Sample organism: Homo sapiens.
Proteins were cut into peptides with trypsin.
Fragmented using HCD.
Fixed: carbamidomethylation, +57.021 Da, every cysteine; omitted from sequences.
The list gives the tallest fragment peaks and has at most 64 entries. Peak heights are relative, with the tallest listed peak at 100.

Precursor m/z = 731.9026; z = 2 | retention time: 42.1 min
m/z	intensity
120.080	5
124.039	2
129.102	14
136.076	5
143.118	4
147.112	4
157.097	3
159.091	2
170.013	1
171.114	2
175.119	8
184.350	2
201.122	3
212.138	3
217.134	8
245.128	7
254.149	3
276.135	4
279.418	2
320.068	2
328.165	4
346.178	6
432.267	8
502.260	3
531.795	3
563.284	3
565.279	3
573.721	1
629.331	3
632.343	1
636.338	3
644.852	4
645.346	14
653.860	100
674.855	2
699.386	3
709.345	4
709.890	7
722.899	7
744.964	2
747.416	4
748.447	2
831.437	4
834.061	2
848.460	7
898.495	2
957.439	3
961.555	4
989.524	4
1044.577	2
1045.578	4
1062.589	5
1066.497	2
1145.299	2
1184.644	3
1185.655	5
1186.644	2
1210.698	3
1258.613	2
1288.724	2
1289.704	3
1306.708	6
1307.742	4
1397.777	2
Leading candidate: GVPFTLTTVDTRR
Confidence: 99%
Mods: none | Theoretical neutral mass: 1461.7940 Da | Share of listed intensity explained: 71% | Bond coverage: 8 of 12 | Species: Homo sapiens | Observed mass: 1461.791 Da | Stretches of unproven order: G1-V2, T8-D10, T11-R12
Annotated peaks: y1 (175.119), y3 (432.267), y6 (747.416), y7 (848.460), y8 (961.555), y9 (1062.589), y9++ (531.795), y11 (1306.708), y11++ (653.860), b2 (157.097), b3 (254.149), b5 (502.260), b12++ (644.852), y5-NH3 (629.331), y7-NH3 (831.437), y9-H2O (1044.577), y11-NH3++ (645.346), b9-H2O (898.495), b12-NH3++ (636.338), a2 (129.102), precursor-H2O++ (722.899), internal TV (201.122), internal PF-CO (217.134), internal PF (245.128), internal PFT-H2O (328.165), internal PFT (346.178), imm F (120.080)